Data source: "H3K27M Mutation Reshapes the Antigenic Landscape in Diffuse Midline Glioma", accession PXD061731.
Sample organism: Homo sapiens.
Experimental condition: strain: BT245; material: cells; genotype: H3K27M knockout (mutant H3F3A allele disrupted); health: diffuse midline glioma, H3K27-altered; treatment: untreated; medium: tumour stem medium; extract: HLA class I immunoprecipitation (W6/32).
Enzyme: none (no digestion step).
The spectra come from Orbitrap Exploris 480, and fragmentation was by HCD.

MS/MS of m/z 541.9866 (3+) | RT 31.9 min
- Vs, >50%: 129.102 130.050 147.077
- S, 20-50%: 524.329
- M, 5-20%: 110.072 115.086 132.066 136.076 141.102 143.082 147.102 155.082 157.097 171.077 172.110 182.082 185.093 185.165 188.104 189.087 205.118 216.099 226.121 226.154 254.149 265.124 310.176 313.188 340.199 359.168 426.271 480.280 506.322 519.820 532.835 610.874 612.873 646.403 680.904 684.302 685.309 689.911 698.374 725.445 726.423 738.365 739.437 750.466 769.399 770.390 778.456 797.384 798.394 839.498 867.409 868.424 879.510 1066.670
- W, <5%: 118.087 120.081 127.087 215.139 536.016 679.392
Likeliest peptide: SPKLKGDIKVSAPGVQ
Confidence in the match: 99%
Mods: none
Calculated mass: 1622.9356 Da
Bond coverage: 9 of 15
Protein's organism: Homo sapiens
Precursor neutral mass: 1622.938 Da
Residues whose order the peaks leave open: S1-P2, K5-D7, K9-V10, S11-A12, P13-G14
Fragment annotation:
- y1-17, 130.050
- y1, 147.077
- b3^2, 157.097
- b2, 185.093
- int APG, 226.121
- int PGV, 254.149
- b3, 313.188
- b4, 426.271
- b12^2, 612.873
- b14-18^2, 680.904
- b14^2, 689.911
- b7, 726.423
- b15^2, 739.437
- b8, 839.498
- b10, 1066.670